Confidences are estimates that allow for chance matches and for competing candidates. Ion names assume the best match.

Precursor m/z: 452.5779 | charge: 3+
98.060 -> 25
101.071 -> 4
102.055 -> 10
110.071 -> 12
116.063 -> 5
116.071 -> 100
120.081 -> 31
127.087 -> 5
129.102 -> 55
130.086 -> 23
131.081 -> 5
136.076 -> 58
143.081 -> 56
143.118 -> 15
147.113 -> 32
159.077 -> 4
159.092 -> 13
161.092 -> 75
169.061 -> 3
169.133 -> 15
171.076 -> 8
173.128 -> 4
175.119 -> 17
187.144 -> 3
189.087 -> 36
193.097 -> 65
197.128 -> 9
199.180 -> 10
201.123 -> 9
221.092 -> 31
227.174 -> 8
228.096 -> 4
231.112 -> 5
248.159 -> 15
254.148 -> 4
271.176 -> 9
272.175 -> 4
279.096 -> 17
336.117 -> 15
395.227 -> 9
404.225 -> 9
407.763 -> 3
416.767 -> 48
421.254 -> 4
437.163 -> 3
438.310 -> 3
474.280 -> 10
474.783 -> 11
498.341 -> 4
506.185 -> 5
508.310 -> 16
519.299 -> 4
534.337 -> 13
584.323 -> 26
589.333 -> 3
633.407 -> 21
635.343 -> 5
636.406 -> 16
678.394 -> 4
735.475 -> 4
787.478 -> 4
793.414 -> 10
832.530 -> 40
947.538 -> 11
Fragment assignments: y2-17(2+) (116.07), a2 (161.09), GY-28 internal (193.10), imm(Y) (136.08), y1-18 (129.10), y7(2+) (416.77), y7 (832.53), b2 (189.09), y1 (147.11), GY internal (221.09), imm(F) (120.08), y10(2+) (584.32), y1-17 (130.09), YD internal (279.10), y5 (636.41), y4 (508.31), GYD internal (336.12), y2 (248.16), PV-28 internal (169.13), y8(2+) iso1 (474.78), y8(2+) (474.28), y3 (395.23), PV internal (197.13), b2-18 (171.08), TG-28 internal (131.08), b5-18 (506.19), TG internal (159.08), y6 (735.48), b3-18 (228.10), TGYD internal (437.16), PVKL internal (438.31), y7-18(2+) (407.76)
Candidates, best first:
1. STGYDPVKLFTK	99%
Formula: C63H98N14O19; Monoisotopic mass: 1354.7133 Da; Explained intensity: 72%; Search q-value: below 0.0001; Protein match: SUMO-activating enzyme subunit 2 (UBA2, Q9UBT2); Species: Homo sapiens; Residues the ladder does not order: S1-T2, G3-Y4

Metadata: Species of origin: Homo sapiens. Sample details: strain: M9-ENL1; material: cell lysate; extract: neutravidin pull-down with biotinylated micheliolide probe. The peptides result from digestion with trypsin. Spectra from Q Exactive Plus, fragmentation method HCD.